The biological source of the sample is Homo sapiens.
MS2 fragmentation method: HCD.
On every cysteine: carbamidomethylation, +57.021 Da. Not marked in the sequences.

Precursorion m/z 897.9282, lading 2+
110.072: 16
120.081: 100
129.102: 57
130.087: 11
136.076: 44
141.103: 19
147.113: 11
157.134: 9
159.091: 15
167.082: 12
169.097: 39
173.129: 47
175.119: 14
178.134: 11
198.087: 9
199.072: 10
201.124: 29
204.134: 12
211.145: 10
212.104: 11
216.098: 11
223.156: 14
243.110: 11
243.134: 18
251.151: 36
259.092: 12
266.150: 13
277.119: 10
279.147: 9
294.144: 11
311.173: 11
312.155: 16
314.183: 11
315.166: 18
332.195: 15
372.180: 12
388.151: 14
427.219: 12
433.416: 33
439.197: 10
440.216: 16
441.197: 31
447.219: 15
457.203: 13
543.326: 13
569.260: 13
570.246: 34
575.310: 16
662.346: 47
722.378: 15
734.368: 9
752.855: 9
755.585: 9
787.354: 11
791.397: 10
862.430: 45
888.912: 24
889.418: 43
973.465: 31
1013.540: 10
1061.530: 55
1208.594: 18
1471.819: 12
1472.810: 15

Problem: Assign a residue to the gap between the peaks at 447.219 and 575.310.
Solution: The gap amounts to 128.091; the matching residue is lysine (K) at residue mass 128.095.

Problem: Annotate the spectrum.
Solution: 120.081 -> imm F | 129.102 -> y1-H2O+ | 130.087 -> y1-NH3+ | 147.113 -> y1+ | 173.129 -> internal SL-CO | 198.087 -> b2-H2O+ | 199.072 -> b2-NH3+ | 201.124 -> internal SL | 204.134 -> y2+ | 216.098 -> b2+ | 243.134 -> internal LE | 259.092 -> internal EE | 277.119 -> internal EF | 311.173 -> b3-H2O+ | 312.155 -> b3-NH3+ | 314.183 -> y3-H2O+ | 315.166 -> y3-NH3+ | 332.195 -> y3+ | 372.180 -> internal LEE | 440.216 -> b4-H2O+ | 441.197 -> b4-NH3+ | 447.219 -> y4+ | 569.260 -> b5-H2O+ | 570.246 -> b5-NH3+ | 575.310 -> y5+ | 662.346 -> y6+ | 787.354 -> b7-H2O+ | 791.397 -> y7+ | 862.430 -> y8+ | 888.912 -> parent-H2O++ | 889.418 -> parent-NH3++ | 973.465 -> y9-NH3+ | 1061.530 -> y10+ | 1208.594 -> y11+

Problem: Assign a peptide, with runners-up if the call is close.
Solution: QSLEEFAQAESKDQGK
Reliability: secure